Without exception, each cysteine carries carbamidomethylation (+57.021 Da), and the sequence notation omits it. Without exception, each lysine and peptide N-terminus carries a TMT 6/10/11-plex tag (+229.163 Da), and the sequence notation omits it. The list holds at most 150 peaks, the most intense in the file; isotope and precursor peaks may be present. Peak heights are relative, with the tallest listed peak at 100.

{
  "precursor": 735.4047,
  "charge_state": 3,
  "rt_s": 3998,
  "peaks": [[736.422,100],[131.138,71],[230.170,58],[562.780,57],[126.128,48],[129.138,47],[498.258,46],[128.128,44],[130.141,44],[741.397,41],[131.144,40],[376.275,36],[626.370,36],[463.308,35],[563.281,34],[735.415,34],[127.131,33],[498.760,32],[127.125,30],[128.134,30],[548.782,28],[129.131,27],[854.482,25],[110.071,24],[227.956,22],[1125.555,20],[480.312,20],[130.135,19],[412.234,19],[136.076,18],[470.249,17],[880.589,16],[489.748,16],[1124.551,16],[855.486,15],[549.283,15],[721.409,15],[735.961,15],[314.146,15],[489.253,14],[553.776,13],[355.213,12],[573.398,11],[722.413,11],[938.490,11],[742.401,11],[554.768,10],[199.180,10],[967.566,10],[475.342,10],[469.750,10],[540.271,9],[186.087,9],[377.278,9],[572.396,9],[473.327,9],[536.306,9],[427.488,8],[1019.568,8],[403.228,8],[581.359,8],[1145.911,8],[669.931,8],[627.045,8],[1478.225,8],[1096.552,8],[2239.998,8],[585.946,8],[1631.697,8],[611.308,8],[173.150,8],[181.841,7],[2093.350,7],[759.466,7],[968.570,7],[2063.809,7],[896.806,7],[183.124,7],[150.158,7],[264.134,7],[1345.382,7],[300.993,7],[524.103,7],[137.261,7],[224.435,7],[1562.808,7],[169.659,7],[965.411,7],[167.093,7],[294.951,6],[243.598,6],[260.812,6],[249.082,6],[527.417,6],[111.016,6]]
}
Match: LHTQNDGEILLDYSK
Reliability: firm, 99%
Also possible: n/a
Mods: only the fixed ones
Monoisotopic mass: 2203.1890 Da
Precursor error: +1.5 ppm
Bond coverage: 13 of 14
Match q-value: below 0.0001
Protein match: Glucose-6-phosphate isomerase (Pgi, P52029)
Organism: Drosophila melanogaster
Assignments:
| m/z | ion |
|---|---|
| 131.14 | reporter |
| 230.17 | whole tag |
| 562.78 | b8 2+ |
| 126.13 | reporter |
| 129.14 | reporter |
| 498.26 | b7 2+ |
| 128.13 | reporter |
| 130.14 | reporter |
| 741.40 | y4 |
| 131.14 | reporter |
| 376.28 | y1 |
| 626.37 | y3 |
| 463.31 | y2 |
| 563.28 | b8 2+ isotope |
| 127.13 | reporter |
| 498.76 | b7 2+ isotope |
| 127.13 | reporter |
| 128.13 | reporter |
| 129.13 | reporter |
| 854.48 | y5 |
| 110.07 | imm(H) |
| 1125.56 | b8 isotope |
| 480.31 | b2 |
| 130.14 | reporter |
| 412.23 | b5 2+ |
| 136.08 | imm(Y) |
| 489.75 | b7-NH3 2+ |
| 1124.55 | b8 |
| 855.49 | y5 isotope |
| 489.25 | b7-H2O 2+ |
| 553.78 | b8-H2O 2+ |
| 355.21 | b4 2+ |
| 938.49 | b6 |
| 742.40 | y4 isotope |
| 967.57 | y6 |
| 469.75 | b6 2+ |
| 377.28 | y1 isotope |
| 403.23 | b5-H2O 2+ |
| 581.36 | b3 |
| 1096.55 | a8 |
| 968.57 | y6 isotope |

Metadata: The sample material stems from Drosophila melanogaster. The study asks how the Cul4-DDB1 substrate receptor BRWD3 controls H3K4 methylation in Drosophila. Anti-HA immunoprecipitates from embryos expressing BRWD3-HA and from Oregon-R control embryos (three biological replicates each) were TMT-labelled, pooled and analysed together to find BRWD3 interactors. The sample: material: embryos; time: 18-24 h after egg laying; extract: anti-HA immunoprecipitation; mixed conditions: BRWD3-HA IP and Oregon-R control IP, 3 replicates each. Proteins were cut into peptides with trypsin. Acquired on Orbitrap Fusion with HCD.